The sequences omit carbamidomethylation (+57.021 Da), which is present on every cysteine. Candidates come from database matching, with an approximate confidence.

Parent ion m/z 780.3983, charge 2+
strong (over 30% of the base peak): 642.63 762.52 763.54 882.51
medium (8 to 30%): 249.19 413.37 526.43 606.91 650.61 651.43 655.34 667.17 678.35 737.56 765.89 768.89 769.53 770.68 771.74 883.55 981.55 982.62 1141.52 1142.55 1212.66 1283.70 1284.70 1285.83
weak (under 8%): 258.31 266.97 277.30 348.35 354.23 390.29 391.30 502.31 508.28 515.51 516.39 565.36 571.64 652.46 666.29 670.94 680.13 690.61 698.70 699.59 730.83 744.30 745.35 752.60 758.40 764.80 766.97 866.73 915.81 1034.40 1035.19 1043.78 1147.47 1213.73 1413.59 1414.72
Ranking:
- YIAACVINEIHEK (high)
Precursor error: +0.4 ppm
Matched intensity: 53%
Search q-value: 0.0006
Taxon: Saccharomyces cerevisiae
Precursor neutral mass: 1558.782 Da
Residues whose order the peaks leave open: Y1-I2
Explained peaks:
* 249.19 = a2
* 277.30 = b2
* 348.35 = b3
* 391.30 = a4
* 413.37 = y3
* 508.28 = y4-H2O
* 526.43 = y4
* 606.91 = y10²⁺
* 642.63 = y11²⁺
* 655.34 = y5
* 678.35 = b6
* 769.53 = y6
* 770.68 = y6 13C
* 771.74 = prec-H2O²⁺
* 882.51 = y7
* 883.55 = y7 13C
* 981.55 = y8
* 982.62 = y8 13C
* 1034.40 = b9
* 1141.52 = y9
* 1142.55 = y9 13C
* 1212.66 = y10
* 1213.73 = y10 13C
* 1283.70 = y11
* 1284.70 = b11
* 1285.83 = b11 13C
* 1413.59 = b12
* 1414.72 = b12 13C

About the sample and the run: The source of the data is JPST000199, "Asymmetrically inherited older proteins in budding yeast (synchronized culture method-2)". The analysed material came from Saccharomyces cerevisiae. Recorded for this sample: run type: fraction series; material: mother cells; time: one synchronized cell cycle from virgin G1 cells; fraction: 10. Digestion: trypsin. MS used: LTQ Orbitrap. The fragment scans are low resolution (about ±0.5 m/z).